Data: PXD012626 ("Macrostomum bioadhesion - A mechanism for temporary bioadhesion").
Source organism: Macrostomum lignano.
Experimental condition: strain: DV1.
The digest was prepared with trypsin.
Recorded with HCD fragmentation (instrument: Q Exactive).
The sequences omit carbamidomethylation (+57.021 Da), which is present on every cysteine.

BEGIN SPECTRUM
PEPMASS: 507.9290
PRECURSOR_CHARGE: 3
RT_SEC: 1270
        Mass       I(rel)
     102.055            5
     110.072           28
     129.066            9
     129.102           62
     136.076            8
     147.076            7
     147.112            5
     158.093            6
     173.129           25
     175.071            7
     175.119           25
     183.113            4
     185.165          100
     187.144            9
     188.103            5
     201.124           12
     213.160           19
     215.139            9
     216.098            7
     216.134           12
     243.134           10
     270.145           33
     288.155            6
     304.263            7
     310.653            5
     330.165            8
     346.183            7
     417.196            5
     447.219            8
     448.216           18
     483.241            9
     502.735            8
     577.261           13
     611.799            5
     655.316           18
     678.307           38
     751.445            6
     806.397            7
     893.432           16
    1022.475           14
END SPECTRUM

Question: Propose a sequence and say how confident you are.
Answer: VISSIESKTEGSER (secure)

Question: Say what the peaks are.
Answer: imm E = 102.055; int(SS-CO) = 147.076; y1-NH3 = 158.093; int(IS-CO) = 173.129; int(SS) = 175.071; y1 = 175.119; int(IS-H2O) = 183.113; a2 = 185.165; int(IS) = 201.124; b2 = 213.160; int(IE-CO) = 215.139; y4-NH3++ = 216.098; int(SK) = 216.134; int(IE) = 243.134; int(ISS-H2O) = 270.145; int(ISS) = 288.155; int(SIE) = 330.165; int(SSIE) = 417.196; y8++ = 447.219; y4 = 448.216; y9-H2O++ = 502.735; y5 = 577.261; y11++ = 611.799; y12++ = 655.316; y6 = 678.307; y7 = 806.397; y8 = 893.432; y9 = 1022.475